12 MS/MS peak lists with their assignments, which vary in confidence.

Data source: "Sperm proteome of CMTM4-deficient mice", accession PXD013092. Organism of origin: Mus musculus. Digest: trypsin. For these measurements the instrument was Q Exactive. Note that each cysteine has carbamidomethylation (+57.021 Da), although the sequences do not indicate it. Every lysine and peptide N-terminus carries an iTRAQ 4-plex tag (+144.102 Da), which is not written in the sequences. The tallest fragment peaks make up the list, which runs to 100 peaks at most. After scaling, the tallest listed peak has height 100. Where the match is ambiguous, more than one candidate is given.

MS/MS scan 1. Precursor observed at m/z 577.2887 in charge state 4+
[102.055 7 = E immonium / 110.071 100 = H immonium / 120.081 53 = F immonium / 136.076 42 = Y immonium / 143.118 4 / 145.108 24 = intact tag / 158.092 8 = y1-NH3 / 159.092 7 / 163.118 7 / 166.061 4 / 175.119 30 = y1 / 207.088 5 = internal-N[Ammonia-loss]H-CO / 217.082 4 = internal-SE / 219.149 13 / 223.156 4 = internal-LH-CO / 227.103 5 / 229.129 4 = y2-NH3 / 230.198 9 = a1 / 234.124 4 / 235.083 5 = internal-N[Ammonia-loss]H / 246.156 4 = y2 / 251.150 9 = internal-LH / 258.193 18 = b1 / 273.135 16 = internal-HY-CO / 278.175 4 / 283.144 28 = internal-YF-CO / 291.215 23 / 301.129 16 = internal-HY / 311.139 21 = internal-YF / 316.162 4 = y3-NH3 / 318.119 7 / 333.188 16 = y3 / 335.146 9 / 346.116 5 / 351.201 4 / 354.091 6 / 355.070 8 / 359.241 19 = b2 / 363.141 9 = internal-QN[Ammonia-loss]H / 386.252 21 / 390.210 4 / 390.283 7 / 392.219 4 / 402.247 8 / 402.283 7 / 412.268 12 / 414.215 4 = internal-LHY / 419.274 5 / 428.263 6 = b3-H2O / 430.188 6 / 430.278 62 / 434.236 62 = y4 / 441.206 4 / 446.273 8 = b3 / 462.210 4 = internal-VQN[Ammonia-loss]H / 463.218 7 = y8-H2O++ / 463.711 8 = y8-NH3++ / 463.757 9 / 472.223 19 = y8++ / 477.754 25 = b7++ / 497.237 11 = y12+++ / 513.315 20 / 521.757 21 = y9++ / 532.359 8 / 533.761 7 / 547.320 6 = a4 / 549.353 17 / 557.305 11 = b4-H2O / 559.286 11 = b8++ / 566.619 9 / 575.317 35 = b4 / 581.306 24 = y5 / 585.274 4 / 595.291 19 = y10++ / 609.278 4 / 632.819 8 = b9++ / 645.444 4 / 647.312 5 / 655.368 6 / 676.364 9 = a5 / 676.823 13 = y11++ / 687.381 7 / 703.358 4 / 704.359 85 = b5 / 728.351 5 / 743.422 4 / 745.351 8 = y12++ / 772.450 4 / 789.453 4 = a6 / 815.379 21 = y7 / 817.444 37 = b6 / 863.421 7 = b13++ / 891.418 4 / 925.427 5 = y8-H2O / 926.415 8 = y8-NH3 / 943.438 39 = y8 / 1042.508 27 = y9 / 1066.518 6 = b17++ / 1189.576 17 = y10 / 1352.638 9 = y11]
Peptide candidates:
1. ITSEELHYFVQN[Ammonia-loss]HFTSAR (leaning)
2. ITSEELHYFVQ[Ammonia-loss]NHFTSAR (doubtful)
Localization is not certain.

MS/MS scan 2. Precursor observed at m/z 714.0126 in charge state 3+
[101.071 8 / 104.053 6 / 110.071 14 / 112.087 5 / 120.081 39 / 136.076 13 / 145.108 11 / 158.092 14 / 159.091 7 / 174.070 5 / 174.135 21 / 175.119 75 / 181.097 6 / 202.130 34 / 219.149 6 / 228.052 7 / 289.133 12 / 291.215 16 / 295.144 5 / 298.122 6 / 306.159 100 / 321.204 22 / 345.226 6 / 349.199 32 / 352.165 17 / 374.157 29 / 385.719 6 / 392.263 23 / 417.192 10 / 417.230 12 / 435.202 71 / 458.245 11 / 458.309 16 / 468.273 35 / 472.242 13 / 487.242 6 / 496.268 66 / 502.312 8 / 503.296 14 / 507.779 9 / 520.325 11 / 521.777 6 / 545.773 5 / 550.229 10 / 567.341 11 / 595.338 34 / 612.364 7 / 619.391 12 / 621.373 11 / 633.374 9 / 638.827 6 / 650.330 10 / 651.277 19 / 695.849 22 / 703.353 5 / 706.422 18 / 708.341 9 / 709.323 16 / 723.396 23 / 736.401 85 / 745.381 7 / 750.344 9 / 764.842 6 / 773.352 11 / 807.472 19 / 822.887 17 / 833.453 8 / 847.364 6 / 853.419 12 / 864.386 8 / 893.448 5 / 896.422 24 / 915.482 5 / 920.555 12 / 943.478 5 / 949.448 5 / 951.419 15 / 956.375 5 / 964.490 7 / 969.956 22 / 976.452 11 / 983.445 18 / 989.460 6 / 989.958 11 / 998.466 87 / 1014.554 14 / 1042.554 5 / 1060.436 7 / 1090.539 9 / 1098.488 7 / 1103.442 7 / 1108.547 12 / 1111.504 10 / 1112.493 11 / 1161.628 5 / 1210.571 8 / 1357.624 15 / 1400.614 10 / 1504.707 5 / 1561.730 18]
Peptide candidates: no peptide assigned

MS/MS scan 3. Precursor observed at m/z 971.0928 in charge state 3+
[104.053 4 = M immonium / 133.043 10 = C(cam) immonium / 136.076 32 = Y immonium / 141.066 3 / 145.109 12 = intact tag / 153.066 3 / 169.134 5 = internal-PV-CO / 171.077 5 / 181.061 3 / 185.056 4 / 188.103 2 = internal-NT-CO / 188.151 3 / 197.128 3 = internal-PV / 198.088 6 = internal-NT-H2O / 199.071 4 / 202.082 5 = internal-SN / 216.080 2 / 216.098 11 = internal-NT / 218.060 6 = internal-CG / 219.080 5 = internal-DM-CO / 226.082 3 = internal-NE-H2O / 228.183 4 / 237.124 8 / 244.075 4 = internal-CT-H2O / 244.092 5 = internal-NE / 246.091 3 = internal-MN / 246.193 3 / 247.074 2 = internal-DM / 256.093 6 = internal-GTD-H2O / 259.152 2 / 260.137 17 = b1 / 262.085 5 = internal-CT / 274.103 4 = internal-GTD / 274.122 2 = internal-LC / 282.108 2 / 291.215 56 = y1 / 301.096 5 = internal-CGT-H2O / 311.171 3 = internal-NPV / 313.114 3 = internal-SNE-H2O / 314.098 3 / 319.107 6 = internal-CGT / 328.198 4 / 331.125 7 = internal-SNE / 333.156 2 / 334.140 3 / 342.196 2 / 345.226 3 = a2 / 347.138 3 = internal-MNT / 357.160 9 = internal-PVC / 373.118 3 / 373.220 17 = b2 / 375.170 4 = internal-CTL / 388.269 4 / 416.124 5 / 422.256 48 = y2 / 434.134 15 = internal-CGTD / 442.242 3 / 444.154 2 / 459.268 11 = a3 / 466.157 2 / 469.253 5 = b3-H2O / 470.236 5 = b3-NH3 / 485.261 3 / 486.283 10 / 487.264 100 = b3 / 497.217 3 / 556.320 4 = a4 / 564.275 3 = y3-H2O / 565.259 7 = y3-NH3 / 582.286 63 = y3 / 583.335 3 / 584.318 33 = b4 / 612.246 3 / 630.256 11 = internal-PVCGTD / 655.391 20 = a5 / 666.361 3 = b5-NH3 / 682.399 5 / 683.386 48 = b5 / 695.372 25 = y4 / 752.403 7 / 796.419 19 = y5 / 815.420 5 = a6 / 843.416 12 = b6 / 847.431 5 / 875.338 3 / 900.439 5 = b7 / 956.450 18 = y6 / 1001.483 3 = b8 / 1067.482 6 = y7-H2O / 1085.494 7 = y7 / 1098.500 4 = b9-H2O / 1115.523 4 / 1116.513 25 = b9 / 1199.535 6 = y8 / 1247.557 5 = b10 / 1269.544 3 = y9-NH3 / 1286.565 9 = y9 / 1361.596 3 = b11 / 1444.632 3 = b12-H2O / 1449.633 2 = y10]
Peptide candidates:
1. N[Deamidated]LNPVCGTDMNTYSNECTLCMK (fairly confident)
Calculated monoisotopic mass: 2910.2570 Da; Protein: Serine protease inhibitor Kazal-type 2 (Spink2, Q8BMY7)

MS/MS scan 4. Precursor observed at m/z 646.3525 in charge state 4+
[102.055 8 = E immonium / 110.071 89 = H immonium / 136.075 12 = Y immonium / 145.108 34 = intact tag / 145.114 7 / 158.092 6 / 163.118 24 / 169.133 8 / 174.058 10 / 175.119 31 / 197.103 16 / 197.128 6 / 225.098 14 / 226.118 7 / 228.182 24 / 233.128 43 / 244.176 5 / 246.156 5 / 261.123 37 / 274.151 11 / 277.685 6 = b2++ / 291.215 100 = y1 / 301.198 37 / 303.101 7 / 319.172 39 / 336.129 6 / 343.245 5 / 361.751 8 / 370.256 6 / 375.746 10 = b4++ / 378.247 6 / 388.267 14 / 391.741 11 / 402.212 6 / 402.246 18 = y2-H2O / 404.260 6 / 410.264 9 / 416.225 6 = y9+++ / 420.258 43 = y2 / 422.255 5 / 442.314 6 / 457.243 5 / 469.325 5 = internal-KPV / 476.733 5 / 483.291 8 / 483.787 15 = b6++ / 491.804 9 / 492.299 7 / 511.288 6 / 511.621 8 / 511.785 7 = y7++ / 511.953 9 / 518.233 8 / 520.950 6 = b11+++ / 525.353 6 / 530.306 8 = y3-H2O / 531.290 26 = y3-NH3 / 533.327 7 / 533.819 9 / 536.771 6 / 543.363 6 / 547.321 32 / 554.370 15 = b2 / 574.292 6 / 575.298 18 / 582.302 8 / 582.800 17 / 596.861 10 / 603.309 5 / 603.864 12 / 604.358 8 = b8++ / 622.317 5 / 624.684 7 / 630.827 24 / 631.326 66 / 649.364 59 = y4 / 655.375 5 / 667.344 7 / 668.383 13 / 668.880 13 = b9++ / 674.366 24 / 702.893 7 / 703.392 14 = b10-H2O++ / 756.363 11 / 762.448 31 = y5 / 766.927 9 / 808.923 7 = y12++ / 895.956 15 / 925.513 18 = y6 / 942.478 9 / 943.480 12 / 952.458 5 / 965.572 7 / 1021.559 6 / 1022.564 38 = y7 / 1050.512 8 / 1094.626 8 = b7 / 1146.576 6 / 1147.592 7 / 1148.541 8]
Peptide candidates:
1. HKPVTN[Deamidated]QIESHPYLTQEK (leaning)
2. HKPVTNQIESHPYLTQEK as its M+1 isotope (doubtful)
Protein: Aldo-keto reductase family 1 member B7 (Akr1b7, P21300)

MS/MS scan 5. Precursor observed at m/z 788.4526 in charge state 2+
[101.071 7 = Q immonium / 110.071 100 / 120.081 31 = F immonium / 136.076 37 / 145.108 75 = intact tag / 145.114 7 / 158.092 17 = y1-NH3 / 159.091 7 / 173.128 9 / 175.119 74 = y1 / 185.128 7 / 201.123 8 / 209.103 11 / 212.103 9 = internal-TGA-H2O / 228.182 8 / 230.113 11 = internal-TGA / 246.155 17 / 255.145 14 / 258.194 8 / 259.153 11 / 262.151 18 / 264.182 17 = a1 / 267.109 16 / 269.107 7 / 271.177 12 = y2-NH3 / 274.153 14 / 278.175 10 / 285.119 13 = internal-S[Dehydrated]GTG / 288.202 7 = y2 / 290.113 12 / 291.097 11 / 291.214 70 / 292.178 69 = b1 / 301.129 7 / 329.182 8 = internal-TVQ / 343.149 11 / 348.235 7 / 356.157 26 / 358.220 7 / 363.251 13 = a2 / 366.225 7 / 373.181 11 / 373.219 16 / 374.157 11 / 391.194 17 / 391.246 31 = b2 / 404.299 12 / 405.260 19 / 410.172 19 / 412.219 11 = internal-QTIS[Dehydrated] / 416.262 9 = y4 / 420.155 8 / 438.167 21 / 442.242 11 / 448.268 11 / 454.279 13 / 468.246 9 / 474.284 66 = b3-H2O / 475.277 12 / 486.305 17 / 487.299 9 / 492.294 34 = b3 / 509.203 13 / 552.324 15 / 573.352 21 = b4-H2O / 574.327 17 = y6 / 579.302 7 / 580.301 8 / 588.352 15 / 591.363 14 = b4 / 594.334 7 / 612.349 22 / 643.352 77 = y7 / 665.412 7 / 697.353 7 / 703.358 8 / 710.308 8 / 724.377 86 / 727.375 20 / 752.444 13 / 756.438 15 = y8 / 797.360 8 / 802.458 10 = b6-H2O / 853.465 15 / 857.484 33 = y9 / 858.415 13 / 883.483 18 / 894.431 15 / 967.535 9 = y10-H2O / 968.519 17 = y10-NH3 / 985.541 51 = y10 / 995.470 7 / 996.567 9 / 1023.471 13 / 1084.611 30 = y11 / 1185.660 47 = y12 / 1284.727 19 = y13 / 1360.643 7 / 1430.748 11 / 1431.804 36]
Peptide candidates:
1. FVTVQTIS[Dehydrated]GTGALR (leaning)
2. FVTVQTISGT[Dehydrated]GALR (doubtful)
Localization is not certain.
Protein: Aspartate aminotransferase, mitochondrial (Got2, P05202)

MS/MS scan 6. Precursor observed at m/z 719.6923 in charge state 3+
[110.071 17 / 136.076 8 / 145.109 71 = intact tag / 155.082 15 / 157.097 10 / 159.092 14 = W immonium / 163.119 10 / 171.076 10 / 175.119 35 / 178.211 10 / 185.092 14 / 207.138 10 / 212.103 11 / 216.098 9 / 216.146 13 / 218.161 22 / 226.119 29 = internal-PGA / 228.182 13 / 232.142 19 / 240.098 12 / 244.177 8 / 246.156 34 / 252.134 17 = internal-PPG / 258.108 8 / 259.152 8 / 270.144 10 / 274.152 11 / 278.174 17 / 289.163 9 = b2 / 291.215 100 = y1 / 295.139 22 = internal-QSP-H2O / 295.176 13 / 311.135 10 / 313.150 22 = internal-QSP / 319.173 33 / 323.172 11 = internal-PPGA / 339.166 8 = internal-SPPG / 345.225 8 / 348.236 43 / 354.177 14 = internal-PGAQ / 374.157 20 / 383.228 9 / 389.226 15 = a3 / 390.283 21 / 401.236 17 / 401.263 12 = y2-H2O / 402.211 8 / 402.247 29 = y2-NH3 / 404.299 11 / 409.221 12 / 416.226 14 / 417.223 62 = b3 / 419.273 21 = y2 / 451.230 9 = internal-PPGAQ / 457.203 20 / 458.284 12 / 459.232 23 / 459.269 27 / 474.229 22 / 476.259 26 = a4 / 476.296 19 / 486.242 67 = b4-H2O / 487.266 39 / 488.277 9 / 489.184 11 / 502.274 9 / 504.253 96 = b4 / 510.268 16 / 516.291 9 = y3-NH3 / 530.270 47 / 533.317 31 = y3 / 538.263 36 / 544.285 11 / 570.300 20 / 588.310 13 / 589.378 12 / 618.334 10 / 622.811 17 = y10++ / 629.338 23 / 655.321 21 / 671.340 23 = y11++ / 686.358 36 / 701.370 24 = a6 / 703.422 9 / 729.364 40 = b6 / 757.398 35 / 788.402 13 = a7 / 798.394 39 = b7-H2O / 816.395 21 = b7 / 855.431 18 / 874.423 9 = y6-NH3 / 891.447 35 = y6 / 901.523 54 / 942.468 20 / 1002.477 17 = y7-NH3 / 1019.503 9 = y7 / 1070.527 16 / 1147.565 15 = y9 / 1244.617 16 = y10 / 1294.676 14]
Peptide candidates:
1. GSQSPQSPPGAQGN[Deamidated]WNQK (fairly confident)
Calculated monoisotopic mass: 2156.0490 Da; Protein: Sperm mitochondrial-associated cysteine-rich protein (Smcp, P15265)

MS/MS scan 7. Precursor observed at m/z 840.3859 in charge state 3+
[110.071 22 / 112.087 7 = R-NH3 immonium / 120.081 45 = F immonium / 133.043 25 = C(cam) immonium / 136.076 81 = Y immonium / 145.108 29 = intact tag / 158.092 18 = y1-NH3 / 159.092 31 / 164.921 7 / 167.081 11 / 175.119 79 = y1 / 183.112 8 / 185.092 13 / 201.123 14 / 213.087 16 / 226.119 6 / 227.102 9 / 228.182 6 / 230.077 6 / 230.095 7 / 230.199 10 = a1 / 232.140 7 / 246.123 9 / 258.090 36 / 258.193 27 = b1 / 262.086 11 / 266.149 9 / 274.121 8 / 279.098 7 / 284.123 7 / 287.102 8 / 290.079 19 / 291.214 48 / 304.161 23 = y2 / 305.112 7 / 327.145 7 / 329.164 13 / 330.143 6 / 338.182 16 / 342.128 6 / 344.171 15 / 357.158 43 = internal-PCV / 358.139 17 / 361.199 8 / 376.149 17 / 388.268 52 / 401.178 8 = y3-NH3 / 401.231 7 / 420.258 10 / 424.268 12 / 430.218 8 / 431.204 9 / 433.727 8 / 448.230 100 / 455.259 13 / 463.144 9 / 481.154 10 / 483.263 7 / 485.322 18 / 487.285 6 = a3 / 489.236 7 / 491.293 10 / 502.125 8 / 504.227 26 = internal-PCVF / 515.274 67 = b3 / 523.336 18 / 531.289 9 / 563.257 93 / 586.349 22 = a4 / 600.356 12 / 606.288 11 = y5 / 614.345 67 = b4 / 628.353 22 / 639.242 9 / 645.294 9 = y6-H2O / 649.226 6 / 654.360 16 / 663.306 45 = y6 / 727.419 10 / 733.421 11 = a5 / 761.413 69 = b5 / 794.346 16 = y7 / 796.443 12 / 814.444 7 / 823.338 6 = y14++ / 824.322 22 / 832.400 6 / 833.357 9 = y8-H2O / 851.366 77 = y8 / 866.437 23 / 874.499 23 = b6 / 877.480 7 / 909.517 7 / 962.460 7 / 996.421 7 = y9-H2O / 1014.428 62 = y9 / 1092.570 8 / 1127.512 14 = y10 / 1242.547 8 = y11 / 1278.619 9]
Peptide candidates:
1. LPCVFICENN[Deamidated]LYGMGTSNER (leaning)
2. LPCVFICEN[Deamidated]NLYGMGTSNER (doubtful)
Localization is not certain.
Protein: Pyruvate dehydrogenase E1 component subunit alpha, testis-specific form, mitochondrial (Pdha2, P35487)

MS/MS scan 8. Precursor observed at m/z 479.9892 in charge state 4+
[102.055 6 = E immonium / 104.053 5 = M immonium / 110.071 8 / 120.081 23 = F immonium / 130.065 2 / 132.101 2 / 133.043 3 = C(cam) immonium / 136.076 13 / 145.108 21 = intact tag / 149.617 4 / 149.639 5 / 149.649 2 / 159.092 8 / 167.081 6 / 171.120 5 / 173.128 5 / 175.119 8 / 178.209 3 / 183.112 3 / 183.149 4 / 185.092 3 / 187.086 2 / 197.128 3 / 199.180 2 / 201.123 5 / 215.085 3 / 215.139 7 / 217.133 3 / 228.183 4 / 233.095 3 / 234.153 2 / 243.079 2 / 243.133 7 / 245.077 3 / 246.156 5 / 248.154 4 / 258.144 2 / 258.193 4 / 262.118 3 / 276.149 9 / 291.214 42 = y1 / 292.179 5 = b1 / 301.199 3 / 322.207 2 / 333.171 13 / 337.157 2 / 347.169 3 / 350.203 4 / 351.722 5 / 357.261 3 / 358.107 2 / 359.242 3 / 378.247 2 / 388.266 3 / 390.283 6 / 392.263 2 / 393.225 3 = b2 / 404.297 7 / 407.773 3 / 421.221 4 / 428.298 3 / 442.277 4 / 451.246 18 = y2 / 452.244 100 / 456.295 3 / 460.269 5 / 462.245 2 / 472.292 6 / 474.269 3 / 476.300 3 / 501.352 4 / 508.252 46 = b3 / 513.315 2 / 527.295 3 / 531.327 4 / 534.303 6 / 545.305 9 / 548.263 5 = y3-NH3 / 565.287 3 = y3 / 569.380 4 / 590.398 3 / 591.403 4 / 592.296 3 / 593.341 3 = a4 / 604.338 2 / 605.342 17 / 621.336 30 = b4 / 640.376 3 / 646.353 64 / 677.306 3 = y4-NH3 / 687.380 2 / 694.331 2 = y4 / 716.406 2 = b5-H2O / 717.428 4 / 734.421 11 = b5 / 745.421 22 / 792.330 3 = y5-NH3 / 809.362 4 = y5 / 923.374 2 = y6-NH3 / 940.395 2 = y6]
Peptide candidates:
1. FTDLLLEMDENCK as its M+1 isotope (confident)
Calculated monoisotopic mass: 1914.9311 Da; Protein: CUB and zona pellucida-like domain-containing protein 1 (Cuzd1, P70412)

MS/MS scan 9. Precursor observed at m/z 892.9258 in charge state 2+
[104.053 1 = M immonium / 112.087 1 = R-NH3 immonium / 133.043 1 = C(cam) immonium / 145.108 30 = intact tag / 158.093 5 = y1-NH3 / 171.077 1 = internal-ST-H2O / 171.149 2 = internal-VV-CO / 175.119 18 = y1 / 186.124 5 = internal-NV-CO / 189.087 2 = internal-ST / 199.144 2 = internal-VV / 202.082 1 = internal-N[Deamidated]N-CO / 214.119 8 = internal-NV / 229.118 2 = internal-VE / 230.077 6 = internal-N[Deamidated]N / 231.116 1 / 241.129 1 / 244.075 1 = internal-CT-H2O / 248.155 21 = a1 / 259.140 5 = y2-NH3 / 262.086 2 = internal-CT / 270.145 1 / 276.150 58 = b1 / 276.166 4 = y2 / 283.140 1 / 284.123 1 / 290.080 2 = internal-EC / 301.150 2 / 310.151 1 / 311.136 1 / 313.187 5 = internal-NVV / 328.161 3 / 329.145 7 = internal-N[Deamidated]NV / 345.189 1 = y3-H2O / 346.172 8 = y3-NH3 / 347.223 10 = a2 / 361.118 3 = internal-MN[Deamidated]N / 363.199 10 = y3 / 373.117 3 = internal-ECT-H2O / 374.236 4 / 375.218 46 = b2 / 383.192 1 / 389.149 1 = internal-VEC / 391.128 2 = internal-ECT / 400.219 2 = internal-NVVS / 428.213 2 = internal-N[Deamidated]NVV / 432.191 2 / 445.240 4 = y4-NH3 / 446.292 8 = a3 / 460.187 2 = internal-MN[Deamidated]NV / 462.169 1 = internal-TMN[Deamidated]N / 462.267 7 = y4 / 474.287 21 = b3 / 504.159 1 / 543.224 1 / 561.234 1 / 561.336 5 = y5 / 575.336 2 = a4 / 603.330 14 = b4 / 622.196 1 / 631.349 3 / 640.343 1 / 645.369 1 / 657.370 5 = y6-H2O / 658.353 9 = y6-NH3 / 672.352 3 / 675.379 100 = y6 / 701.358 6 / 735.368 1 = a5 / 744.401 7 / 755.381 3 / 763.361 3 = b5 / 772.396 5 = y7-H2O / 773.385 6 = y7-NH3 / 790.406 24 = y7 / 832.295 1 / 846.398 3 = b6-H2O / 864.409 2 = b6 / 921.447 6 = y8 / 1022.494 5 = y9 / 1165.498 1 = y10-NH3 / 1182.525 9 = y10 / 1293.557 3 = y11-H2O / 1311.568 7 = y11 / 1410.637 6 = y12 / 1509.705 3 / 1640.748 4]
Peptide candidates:
1. MVVECTMN[Deamidated]NVVSTR (confident)
Calculated monoisotopic mass: 1783.8389 Da; Protein: Fatty acid-binding protein 9 (Fabp9, O08716)

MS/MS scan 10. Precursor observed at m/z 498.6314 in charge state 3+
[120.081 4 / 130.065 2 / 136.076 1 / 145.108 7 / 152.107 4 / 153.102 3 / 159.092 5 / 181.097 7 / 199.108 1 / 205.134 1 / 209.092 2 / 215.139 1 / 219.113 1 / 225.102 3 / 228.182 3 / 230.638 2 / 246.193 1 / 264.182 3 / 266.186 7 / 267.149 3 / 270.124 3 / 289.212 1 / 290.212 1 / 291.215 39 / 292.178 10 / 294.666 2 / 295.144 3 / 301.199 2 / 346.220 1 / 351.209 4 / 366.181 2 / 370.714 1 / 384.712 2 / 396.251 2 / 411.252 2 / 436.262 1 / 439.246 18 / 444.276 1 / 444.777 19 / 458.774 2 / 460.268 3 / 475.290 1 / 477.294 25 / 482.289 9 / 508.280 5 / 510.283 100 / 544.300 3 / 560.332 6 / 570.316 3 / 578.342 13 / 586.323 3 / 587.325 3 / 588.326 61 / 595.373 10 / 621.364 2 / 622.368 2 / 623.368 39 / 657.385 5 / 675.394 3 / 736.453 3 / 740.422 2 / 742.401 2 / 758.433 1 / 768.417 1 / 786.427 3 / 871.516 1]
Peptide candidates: unidentified

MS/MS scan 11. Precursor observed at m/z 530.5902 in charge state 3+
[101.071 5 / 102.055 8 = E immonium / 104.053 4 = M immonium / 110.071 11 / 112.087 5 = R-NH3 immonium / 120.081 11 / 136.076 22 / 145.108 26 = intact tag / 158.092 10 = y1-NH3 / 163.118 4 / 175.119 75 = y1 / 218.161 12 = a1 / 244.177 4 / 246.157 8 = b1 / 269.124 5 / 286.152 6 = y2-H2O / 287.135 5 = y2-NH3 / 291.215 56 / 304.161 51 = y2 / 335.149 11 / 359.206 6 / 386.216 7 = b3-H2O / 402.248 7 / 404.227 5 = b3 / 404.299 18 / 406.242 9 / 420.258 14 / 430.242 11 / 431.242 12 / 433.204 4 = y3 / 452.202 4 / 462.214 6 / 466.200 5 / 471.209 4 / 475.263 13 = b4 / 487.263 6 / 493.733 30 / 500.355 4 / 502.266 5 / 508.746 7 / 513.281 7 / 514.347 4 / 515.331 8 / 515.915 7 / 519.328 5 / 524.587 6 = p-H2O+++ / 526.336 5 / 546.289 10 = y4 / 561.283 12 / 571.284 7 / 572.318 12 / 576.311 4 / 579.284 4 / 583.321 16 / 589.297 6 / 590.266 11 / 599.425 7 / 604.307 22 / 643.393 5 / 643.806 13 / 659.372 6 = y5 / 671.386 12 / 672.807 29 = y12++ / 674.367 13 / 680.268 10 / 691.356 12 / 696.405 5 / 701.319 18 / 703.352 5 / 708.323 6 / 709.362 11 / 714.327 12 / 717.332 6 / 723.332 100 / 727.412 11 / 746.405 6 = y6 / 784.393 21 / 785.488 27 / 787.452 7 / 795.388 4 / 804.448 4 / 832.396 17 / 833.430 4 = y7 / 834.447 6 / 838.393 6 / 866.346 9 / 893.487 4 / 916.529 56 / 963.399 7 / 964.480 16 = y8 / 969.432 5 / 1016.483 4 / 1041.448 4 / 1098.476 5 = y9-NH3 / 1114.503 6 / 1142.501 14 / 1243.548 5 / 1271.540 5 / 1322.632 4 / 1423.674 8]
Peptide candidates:
1. TGTAEMSSILEER + a sodium ion in place of a proton (+21.982 Da) (site open) (fairly confident)
Protein: ATP synthase F(1) complex subunit alpha, mitochondrial (Atp5f1a, Q03265)

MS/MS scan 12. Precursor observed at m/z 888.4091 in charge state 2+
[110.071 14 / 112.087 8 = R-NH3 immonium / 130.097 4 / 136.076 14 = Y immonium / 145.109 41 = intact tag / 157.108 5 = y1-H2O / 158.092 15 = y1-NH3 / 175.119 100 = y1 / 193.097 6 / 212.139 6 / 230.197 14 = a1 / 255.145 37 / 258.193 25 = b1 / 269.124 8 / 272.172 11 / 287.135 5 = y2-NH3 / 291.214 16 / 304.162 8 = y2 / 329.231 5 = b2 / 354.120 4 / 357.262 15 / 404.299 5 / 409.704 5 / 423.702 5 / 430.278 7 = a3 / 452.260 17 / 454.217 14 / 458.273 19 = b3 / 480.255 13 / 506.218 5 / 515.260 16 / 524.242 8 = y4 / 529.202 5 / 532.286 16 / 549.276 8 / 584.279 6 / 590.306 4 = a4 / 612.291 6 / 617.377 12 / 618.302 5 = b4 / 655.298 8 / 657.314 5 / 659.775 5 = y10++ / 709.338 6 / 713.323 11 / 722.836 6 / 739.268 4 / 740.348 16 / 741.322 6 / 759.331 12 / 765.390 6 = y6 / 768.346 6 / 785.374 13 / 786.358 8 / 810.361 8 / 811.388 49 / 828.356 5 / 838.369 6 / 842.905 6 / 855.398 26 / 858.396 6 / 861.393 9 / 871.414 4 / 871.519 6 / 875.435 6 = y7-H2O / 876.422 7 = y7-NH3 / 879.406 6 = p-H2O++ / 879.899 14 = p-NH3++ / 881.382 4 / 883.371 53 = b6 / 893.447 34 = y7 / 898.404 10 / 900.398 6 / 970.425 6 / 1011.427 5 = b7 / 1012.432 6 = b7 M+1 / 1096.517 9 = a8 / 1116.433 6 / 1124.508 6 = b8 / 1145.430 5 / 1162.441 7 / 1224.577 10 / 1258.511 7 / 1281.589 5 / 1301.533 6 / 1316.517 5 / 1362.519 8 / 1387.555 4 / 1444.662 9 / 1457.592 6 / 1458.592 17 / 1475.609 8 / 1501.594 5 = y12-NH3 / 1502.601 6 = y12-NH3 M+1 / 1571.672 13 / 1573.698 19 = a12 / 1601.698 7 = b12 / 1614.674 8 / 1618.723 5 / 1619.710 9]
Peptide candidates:
1. LAECQDQLQGYER + a sodium ion in place of a proton (+21.982 Da) (site open) (fairly confident)
Protein: Outer dense fiber protein 2 (Odf2, A3KGV1)